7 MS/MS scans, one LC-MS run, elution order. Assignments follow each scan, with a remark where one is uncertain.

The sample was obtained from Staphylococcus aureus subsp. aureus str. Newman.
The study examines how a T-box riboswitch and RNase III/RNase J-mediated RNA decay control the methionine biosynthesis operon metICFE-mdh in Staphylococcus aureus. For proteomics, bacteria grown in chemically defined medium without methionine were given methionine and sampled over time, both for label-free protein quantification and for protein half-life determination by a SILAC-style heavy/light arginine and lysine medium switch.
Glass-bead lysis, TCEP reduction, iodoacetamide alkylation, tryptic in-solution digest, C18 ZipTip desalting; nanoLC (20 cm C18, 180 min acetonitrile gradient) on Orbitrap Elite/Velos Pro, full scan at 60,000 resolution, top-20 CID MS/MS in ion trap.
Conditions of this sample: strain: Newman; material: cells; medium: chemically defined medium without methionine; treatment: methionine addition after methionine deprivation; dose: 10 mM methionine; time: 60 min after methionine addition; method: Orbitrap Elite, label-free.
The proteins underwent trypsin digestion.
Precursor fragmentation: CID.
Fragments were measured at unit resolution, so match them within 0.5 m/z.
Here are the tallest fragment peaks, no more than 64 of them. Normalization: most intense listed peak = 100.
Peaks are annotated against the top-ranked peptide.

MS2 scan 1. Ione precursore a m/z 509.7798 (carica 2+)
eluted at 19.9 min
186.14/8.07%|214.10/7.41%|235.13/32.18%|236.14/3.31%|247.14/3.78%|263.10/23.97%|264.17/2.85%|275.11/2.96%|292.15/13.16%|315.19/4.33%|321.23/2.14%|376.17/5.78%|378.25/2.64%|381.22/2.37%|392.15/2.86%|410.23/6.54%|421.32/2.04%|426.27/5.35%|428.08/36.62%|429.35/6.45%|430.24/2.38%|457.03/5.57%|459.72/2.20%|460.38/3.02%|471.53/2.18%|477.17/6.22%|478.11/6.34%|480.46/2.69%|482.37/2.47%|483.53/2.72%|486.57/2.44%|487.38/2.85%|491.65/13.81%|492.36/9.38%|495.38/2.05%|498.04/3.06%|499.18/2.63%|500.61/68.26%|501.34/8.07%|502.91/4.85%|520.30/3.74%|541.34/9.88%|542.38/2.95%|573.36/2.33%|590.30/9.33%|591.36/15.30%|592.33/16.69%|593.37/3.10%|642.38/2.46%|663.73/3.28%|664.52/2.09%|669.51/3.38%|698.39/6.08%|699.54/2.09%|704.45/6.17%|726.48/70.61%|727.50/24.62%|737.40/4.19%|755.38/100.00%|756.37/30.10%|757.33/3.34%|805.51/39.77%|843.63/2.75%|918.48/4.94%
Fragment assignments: 500.61 prec-H2O++ | 805.51 y8 | 428.08 b4 | 591.36 y6 | 186.14 a2 | 214.10 b2 | 410.23 b4-H2O | 704.45 y7 | 698.39 b7 | 315.19 b3 | 520.30 y5 | 392.15 y4 | 573.36 y6-H2O | 321.23 y3 | 699.54 b7 13C
Top candidate: (cam)-GVTLAQASSK (prob. 70%); or other (prob. 30%)
Neutral mass: 1017.545 Da

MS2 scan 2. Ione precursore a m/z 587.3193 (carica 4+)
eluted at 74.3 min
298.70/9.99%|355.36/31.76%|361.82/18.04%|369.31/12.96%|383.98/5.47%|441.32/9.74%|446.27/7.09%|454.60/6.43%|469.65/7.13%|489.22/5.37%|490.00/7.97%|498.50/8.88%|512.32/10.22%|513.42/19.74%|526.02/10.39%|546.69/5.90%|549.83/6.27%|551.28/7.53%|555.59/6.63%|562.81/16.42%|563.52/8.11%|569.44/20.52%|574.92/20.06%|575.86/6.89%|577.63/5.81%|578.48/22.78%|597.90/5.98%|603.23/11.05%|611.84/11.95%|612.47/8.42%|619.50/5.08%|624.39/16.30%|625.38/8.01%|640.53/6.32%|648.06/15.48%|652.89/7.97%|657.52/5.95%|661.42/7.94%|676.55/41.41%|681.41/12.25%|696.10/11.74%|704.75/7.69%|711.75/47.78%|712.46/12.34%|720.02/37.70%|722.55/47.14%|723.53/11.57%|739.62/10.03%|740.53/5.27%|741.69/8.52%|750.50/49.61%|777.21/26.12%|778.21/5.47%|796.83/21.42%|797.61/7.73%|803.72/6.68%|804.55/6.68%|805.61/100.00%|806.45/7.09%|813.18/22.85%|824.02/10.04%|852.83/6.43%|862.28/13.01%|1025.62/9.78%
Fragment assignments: no ion series assigned
Top candidate: unidentified
Neutral mass: 2345.248 Da

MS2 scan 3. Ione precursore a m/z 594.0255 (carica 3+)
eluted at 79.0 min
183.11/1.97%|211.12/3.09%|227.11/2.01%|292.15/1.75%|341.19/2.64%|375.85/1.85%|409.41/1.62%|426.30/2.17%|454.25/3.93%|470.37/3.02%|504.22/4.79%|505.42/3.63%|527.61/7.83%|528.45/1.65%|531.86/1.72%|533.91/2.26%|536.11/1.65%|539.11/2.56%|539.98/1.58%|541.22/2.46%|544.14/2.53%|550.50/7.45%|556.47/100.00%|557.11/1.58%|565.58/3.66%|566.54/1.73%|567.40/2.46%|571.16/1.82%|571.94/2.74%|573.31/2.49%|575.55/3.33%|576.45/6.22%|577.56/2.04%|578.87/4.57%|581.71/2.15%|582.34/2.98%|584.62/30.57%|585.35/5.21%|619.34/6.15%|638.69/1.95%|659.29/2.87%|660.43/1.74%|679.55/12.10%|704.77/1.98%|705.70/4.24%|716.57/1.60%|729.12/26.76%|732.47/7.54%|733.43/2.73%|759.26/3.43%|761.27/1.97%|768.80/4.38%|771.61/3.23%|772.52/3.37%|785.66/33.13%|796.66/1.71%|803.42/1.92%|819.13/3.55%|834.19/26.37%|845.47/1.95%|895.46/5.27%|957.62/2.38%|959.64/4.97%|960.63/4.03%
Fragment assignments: 556.47 y15+++ | 785.66 y14++ | 729.12 y13++ | 834.19 y15++ | 679.55 y12++ | 771.61 y7 | 211.12 b2 | 470.37 y4 | 571.94 y10++ | 957.62 y9
Top candidate: IPIVNTK(cam)GESTIPLIK (prob. 55%); or IPIVNTKGE(cam)STIPLIK (prob. 15%); or other (prob. 30%)
Neutral mass: 1779.055 Da

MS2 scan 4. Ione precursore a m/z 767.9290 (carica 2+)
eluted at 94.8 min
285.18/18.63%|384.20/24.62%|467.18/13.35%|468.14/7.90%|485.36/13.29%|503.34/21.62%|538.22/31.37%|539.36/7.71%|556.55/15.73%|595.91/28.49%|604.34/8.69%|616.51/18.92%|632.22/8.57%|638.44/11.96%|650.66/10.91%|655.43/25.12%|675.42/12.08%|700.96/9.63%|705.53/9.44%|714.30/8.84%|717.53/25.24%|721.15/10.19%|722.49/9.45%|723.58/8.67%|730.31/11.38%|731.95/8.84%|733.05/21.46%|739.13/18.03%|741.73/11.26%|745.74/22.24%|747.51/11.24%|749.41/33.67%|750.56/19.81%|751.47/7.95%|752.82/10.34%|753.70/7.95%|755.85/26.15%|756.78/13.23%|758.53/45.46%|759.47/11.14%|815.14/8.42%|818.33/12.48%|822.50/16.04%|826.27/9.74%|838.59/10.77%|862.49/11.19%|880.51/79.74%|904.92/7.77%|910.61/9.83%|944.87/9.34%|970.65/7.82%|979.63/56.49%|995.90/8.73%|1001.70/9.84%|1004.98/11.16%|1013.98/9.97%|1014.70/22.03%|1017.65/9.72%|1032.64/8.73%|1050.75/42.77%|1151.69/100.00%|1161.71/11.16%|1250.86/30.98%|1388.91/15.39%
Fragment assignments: 1151.69 y10 | 880.51 y7 | 979.63 y8 | 758.53 prec-H2O++ | 1050.75 y9 | 538.22 b5-H2O | 1250.86 y11 | 717.53 y6 | 655.43 b6 | 384.20 b3 | 1014.70 b9-H2O | 503.34 y4 | 616.51 y5 | 285.18 b2 | 556.55 b5 | 1388.91 b12 | 485.36 b4 | 818.33 b7 | 638.44 b6-NH3 | 862.49 y7-H2O | 1161.71 b10 | 1032.64 b9
Top candidate: (cam)-LNVTAVYTIEQVK (prob. 65%); or other (prob. 35%)
Neutral mass: 1533.843 Da

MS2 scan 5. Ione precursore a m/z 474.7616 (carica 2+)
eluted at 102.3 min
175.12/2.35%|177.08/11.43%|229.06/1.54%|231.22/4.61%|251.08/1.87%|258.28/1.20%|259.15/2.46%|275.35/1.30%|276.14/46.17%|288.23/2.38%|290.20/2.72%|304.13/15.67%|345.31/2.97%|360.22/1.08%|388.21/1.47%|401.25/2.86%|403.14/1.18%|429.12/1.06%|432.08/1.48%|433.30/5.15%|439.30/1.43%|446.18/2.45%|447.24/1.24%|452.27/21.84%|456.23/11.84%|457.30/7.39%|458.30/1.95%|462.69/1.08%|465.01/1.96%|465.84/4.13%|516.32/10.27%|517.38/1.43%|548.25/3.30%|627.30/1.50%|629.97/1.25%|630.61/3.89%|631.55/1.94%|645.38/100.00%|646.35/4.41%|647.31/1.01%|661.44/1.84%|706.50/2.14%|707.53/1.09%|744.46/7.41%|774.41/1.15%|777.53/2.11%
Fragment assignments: 645.38 y5 | 276.14 a2 | 304.13 b2 | 177.08 a1 | 516.32 y4 | 744.46 y6 | 433.30 b3 | 646.35 y5 13C | 465.84 prec-H2O++ | 548.25 b4 | 401.25 y3 | 288.23 y2 | 175.12 y1 | 517.38 y4 13C
Top candidate: (cam)-FVEDLIR (prob. 85%); or other (prob. 15%)
Modified residues: carbamidomethylation on the N-terminus; Neutral mass: 947.509 Da

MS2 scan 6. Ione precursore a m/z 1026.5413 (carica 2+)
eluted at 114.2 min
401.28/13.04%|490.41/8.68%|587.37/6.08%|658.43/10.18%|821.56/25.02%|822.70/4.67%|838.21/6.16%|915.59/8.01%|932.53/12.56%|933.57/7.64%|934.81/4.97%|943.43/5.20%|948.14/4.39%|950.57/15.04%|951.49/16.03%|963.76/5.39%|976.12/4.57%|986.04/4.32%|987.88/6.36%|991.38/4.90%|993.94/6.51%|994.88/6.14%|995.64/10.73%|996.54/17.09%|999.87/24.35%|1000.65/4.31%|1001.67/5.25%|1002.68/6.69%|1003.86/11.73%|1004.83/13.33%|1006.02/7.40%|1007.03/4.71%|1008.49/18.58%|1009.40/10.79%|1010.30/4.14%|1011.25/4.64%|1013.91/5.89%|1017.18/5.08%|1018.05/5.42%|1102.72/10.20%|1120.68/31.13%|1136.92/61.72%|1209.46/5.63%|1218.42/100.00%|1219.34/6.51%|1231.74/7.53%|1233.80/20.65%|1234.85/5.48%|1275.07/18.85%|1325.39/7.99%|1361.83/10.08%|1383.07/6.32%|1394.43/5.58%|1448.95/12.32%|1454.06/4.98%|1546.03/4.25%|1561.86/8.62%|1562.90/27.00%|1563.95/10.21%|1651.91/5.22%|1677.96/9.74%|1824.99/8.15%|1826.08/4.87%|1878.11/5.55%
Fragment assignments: 1120.68 y10 | 1562.90 y14 | 821.56 y7 | 1233.80 y11 | 950.57 y8 | 401.28 y3 | 932.53 b8 | 1448.95 y13 | 1563.95 y14 13C | 1102.72 b10 | 658.43 y6 | 1361.83 y12 | 1677.96 y15 | 490.41 b4 | 1824.99 y16 | 915.59 b8-NH3 | 1231.74 b11 | 1878.11 b17 | 1234.85 y11 13C | 1651.91 b15 | 1826.08 y16 13C | 822.70 y7 13C
Top candidate: KVFDNSQLVAEYAADIIR (prob. 99%)
Modified residues: none; Neutral mass: 2051.068 Da; Specificity: one end was not made by the enzyme

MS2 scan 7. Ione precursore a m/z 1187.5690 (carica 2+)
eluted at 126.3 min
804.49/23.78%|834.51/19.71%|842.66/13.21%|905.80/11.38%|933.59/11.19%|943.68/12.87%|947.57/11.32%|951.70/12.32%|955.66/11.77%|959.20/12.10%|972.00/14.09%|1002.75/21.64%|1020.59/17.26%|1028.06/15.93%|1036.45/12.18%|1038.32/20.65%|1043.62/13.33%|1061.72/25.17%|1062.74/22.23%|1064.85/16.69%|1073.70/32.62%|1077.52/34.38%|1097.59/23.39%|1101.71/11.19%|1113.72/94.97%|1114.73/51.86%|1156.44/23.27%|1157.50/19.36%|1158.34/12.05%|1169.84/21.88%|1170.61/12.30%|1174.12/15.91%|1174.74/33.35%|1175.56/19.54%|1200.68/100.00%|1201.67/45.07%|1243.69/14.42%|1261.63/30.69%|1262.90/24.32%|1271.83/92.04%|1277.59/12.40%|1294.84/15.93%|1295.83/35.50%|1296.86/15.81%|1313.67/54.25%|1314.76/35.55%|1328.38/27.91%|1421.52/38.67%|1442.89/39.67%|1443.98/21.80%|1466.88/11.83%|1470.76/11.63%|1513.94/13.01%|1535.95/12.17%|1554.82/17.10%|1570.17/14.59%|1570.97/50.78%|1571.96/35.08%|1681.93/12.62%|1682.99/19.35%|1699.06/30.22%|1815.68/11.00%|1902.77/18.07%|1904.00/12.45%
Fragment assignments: 1200.68 y10 | 1113.72 y9 | 1313.67 y11 | 1114.73 y9 13C | 1570.97 y14 | 1201.67 y10 13C | 1442.89 y12 | 1314.76 y11 13C | 1571.96 y14 13C | 1174.74 b12 | 1073.70 y20++ | 1261.63 b13 | 1699.06 y15 | 1061.72 b11 | 804.49 b8 | 1443.98 y12 13C | 1038.32 y19++ | 1175.56 b12 13C | 1682.99 b16-H2O | 1243.69 b13-H2O | 1043.62 b11-H2O | 1513.94 y13 | 1681.93 y15-NH3
Top candidate: LDAGDGFQGAEISP(ox)YYDSLLVK (prob. 35%); or other (prob. 65%)
Neutral mass: 2373.123 Da